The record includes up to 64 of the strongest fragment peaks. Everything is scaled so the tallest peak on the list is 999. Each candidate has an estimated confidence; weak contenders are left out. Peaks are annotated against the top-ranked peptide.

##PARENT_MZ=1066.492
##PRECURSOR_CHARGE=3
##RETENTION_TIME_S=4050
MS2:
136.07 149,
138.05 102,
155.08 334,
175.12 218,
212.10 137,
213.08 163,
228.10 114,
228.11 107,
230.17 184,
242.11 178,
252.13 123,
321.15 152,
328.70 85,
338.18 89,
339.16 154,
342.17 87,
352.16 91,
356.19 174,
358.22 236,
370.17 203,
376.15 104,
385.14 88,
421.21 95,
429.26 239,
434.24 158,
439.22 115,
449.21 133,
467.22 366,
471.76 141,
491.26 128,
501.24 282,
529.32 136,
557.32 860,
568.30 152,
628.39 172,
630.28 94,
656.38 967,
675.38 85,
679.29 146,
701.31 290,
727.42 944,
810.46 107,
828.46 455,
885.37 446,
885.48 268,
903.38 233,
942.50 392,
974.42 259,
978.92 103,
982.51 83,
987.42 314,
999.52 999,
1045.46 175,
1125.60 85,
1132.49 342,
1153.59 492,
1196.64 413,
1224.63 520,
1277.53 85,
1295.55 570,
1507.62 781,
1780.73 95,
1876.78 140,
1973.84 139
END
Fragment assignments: y1 +R at 175.12, y2 +Y at 338.18, y3 +Y at 501.24, y4 +E at 630.28, y5 +A at 701.31, y6 +W[Oxidation] at 903.38, y7 +A at 974.42, y8 +A at 1045.46, y9 +S at 1132.49, y10 +Y at 1295.55, y12 +PD at 1507.62, y16 at 1876.78, y17 +P at 1973.84, y17++ at 987.42, b1 +[TMT6plex]-Q at 358.22, b2 +A at 429.26, b3 +Q at 557.32, b4 +V at 656.38, b5 +A at 727.42, b6 +T at 828.46, b7 +G at 885.48, b8 +G at 942.50, b9 +G at 999.52, b11 +PG at 1153.59, b12 +A at 1224.63, y2-NH3 at 321.15, y6-H2O at 885.37, y10-H2O at 1277.53, y17-NH3++ at 978.92, b6-H2O at 810.46, b9-NH3 at 982.51, a3 at 529.32, a4 at 628.39, a11 at 1125.60, a12 at 1196.64, internal GP at 155.08, internal GGP at 212.10, internal PD at 213.08, internal PGS at 242.11, internal PPG at 252.13, internal PPGS at 339.16, internal PGSQ at 370.17, internal PDY at 376.15, internal PPGSQ at 467.22, Y immonium at 136.07, intact tag at 230.17
Proposed peptides:
  [TMT6plex]-QAQVATGGGPGAPPGSQPDYSAAW[Oxidation]AEYYR: 90%
Modifications: a TMT 6/10/11-plex tag on the N-terminus and oxidation on W24; Chemical formula: C139[13C]4H206N37[15N]O46; Protein match: Far upstream element-binding protein 2 (Khsrp, Q3U0V1); Neutral mass: 3196.454 Da; Residues the ladder does not order: P10-G11, P14-Q17, P18-D19

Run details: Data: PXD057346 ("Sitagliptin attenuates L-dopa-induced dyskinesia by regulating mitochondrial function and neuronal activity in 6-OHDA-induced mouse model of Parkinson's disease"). Species: Mus musculus. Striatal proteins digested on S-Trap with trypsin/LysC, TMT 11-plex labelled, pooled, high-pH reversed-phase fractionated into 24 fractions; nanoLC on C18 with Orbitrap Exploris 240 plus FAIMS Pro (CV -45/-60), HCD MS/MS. Protein cleavage by trypsin. MS instrument: Orbitrap Exploris 240 | fragmentation: HCD.